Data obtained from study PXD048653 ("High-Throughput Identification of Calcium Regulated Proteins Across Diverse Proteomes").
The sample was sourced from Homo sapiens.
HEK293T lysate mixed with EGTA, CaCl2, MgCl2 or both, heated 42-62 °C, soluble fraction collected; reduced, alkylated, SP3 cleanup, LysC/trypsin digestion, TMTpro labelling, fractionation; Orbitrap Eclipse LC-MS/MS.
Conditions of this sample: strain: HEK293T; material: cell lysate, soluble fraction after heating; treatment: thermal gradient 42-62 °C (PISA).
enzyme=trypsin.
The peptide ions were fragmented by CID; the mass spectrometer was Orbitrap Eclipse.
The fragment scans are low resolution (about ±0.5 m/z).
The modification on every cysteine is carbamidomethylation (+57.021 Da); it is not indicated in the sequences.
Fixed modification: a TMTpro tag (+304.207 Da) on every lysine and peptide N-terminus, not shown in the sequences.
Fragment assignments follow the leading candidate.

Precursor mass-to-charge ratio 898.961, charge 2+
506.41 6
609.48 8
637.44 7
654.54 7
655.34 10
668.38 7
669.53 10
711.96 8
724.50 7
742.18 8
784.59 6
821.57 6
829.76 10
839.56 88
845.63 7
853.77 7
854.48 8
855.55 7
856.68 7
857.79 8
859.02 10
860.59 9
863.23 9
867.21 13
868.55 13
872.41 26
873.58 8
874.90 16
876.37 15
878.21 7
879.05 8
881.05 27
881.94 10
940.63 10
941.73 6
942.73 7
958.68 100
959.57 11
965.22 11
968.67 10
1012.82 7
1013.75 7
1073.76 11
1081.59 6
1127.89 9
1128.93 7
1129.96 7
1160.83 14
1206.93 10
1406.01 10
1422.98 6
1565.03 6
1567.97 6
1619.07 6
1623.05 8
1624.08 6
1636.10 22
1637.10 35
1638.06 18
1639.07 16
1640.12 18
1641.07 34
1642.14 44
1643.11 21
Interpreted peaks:
829.76	y7
958.68	y8
1073.76	y9
1160.83	y10
1406.01	y13
506.41	b3
637.44	b4
724.50	b5
839.56	b6
968.67	b7
1081.59	b8
1422.98	b11
1623.05	b13
821.57	b6-H2O
609.48	a4
940.63	a7 or y8-H2O
959.57	y8 iso1
1624.08	b13 iso1
Suggested sequence: SGGMSN[Deamidated]ELNNIISR
Conf.: 99%
PTMs: deamidation on N6; Molecular formula: C67[13C]7H126N20[15N]2O27S; Calculated monoisotopic mass: 1795.9059 Da; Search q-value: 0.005; Observed mass: 1795.907 Da